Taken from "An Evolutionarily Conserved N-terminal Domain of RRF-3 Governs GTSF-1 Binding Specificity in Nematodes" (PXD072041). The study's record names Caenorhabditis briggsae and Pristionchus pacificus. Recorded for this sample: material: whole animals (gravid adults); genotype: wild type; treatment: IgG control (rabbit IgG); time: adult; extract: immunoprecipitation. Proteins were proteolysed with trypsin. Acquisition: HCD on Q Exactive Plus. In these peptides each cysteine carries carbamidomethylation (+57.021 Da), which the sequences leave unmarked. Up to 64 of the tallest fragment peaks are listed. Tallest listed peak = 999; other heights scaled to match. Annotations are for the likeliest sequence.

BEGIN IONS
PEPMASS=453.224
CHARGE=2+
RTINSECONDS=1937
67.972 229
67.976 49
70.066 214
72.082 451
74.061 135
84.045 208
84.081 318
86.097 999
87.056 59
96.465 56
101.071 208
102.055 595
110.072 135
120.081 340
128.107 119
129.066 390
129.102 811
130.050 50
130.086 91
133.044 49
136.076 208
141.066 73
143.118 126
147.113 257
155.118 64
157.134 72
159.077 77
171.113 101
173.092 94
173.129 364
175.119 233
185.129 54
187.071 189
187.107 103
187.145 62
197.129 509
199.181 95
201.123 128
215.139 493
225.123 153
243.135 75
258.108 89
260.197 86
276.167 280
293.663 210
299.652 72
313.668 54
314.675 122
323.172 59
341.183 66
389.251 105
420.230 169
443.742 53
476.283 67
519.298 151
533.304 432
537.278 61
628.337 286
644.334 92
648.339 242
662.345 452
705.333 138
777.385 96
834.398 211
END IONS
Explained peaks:
  72.082 imm. V
  84.045 imm. E-H2O
  84.081 imm. K-NH3
  86.097 imm. L/I
  101.071 a2
  102.055 imm. E
  129.066 b2
  129.102 y1-H2O
  130.086 y1-NH3
  133.044 imm. C(cam)
  147.113 y1
  258.108 b3
  260.197 y2
  420.230 y3
  519.298 y4
  648.339 y5
  777.385 y6
  834.398 y7
Top candidate: AGEEVCIK, very strong
Monoisotopic mass: 904.4324 Da
Share of listed intensity explained: 43%
Cleavages seen: 7 of 7
From protein: Eukaryotic translation initiation factor 5B (WBGene00092298, A0A2A6CEF7)
Position in protein: 856-863
Protein's organism: Pristionchus pacificus
Precursor neutral mass: 904.433 Da